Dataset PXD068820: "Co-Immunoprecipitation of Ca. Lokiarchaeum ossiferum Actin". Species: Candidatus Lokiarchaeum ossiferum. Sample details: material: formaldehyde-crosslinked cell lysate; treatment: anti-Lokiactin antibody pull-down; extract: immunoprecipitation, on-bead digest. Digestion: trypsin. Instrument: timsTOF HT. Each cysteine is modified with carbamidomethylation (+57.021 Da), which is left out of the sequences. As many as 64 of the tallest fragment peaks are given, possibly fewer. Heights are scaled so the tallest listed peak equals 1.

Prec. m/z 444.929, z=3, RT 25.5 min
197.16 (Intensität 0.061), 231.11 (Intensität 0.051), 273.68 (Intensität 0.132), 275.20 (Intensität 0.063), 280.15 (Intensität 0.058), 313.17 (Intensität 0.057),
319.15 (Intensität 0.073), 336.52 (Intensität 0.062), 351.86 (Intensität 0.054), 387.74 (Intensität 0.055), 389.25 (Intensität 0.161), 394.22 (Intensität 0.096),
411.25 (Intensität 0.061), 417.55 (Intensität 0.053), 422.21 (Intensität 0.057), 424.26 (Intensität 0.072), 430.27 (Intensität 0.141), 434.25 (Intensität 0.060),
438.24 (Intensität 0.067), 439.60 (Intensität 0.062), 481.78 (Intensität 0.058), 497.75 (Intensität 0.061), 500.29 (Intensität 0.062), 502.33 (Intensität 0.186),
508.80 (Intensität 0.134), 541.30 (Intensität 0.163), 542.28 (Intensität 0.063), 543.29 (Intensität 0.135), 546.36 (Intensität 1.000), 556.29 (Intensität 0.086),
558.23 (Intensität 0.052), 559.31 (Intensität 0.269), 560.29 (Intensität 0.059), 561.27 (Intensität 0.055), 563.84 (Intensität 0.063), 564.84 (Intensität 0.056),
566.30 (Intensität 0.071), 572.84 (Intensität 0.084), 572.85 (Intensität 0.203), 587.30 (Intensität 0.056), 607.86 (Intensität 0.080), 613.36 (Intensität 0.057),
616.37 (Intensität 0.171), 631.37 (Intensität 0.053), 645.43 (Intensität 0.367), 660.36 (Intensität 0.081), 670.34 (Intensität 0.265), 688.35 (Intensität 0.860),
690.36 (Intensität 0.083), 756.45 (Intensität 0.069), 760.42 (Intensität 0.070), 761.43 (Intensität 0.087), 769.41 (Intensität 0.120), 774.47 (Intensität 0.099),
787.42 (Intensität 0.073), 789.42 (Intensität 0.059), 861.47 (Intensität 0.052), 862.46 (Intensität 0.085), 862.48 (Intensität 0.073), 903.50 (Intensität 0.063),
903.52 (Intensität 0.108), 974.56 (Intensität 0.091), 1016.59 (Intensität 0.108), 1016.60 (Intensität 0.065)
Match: TSKLEEVTGLKK
Chance of being right: 0.99
PTMs: none
Molecular formula: C58H105N15O20
Monoisotopic mass: 1331.7660 Da
Cleavages seen: 8 of 11
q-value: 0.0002
Protein's organism: Candidatus Lokiarchaeum
Observed mass: 1331.765 Da
Interpreted peaks:
- 273.68: y5(2+)
- 275.20: y2
- 280.15: b5(2+)
- 387.74: y7(2+)
- 394.22: b7(2+)
- 411.25: y11(3+)
- 430.27: b4
- 500.29: y9-17(2+)
- 508.80: y9(2+)
- 541.30: b5-18
- 542.28: b5-17
- 546.36: y5
- 559.31: b5
- 563.84: y10-18(2+)
- 572.85: y10(2+)
- 607.86: y11-17(2+)
- 616.37: y11(2+)
- 645.43: y6
- 660.36: a6
- 670.34: b6-18
- 688.35: b6
- 756.45: y7-18
- 769.41: b7-18
- 774.47: y7
- 787.42: b7
- 903.52: y8
- 1016.60: y9